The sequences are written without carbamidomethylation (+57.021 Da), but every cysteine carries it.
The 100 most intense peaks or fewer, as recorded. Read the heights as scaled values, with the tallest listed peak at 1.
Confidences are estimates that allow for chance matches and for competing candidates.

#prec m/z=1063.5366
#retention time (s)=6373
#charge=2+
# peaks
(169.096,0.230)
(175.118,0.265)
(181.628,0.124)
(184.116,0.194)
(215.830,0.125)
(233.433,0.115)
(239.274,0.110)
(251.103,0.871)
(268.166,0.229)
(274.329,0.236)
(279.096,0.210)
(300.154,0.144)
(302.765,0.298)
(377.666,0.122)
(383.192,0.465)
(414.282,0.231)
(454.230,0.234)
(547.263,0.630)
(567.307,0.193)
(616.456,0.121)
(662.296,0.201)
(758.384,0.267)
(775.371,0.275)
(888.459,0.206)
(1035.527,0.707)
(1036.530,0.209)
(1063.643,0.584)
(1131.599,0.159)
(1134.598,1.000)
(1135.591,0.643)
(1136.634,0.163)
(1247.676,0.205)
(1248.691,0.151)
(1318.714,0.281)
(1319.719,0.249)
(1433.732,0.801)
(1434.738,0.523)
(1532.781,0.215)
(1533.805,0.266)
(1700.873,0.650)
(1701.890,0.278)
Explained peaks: 175.118 y1 | 547.263 y4 | 662.296 y5 | 775.371 y6 | 888.459 y7 | 1035.527 y8 | 1134.598 y9 | 1247.676 y10 | 1318.714 y11 | 1433.732 y12 | 1532.781 y13 | 1700.873 y15 | 279.096 b2 | 758.384 y13-NH3++ | 251.103 a2 | 169.096 internal PA | 268.166 internal PAV | 300.154 internal DAI | 383.192 internal PAVD | 454.230 internal PAVDA | 1036.530 y8 iso1 | 1319.719 y11 iso1 | 1434.738 y12 iso1 | 1701.890 y15 iso1
Matches:
1) DYFPAVDAIVFLIDAWDR [0.99]
Chemical formula: C102H144N22O28
Monoisotopic mass: 2125.0520 Da
Precursor mass error: +3.1 ppm
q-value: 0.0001
Observed mass: 2125.059 Da
Residues whose order the peaks leave open: D1-Y2, P4-A5, A15-D17

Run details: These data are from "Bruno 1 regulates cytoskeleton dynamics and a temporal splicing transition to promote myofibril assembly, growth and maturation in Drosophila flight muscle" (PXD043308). Sample origin: Drosophila melanogaster. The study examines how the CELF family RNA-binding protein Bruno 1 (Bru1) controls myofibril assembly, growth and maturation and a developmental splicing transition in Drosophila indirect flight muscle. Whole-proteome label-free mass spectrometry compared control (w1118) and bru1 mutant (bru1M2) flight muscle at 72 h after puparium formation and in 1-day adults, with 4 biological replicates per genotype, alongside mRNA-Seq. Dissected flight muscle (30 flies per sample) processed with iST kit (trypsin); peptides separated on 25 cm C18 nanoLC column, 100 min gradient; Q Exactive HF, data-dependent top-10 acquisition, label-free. The sample: material: flight muscle. Cleaved with trypsin. Spectra were acquired by HCD fragmentation; the instrument was Q Exactive HF.